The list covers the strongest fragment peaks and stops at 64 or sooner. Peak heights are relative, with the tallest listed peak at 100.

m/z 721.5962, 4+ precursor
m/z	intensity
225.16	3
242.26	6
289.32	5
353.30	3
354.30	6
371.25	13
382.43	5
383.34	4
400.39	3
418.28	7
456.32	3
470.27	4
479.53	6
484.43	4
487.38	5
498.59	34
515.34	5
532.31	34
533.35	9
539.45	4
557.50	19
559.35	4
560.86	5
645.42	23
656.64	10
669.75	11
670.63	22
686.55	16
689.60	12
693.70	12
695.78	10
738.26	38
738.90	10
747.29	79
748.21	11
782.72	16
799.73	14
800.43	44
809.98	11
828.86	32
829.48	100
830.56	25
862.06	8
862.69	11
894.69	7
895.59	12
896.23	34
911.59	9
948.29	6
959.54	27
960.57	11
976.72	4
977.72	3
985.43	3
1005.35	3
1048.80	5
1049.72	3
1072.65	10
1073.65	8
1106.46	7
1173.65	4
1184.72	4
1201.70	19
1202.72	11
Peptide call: unassigned
Precursor neutral mass: 2882.356 Da

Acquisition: Organism: Homo sapiens. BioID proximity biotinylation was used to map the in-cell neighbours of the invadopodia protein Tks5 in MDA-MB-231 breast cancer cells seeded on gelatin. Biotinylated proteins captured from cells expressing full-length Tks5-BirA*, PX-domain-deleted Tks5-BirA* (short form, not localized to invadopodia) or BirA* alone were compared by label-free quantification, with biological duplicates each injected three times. Digestion: trypsin. Tandem mass spectra were obtained on LTQ Orbitrap Velos. Fragment masses are of low resolution, good to about 0.5 m/z.